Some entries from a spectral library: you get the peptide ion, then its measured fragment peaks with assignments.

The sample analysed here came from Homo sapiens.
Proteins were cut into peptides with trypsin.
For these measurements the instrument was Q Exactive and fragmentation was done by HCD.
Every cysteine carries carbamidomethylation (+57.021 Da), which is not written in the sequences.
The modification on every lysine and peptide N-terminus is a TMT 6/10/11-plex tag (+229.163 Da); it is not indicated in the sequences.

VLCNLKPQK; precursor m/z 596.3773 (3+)
(120.081, 111), (136.076, 259), (173.149, 70), (175.119, 76)
(176.160, 37), (186.153, 38), (188.160, 36), (230.170, 999) (cleaved tag)
(239.095, 35), (248.181, 328), (285.009, 61), (286.010, 67)
(287.007, 72), (301.244, 112) (a1), (329.239, 188) (b1), (356.070, 71)
(357.067, 94), (359.214, 33), (376.276, 421) (y1), (442.322, 70) (b2)
(504.335, 34) (y2), (505.342, 50), (513.360, 76), (574.337, 72)
(579.875, 91), (591.035, 65), (593.871, 140) (b6²⁺), (601.387, 459) (y3)
(628.846, 49), (715.439, 34), (716.395, 75) (b4), (729.945, 70) (y8²⁺)
(801.485, 34) (a5), (815.001, 168), (815.498, 250), (817.008, 200)
(829.479, 61) (b5), (846.510, 60), (1028.618, 34), (1032.616, 49)
Certainty: very strong, 99%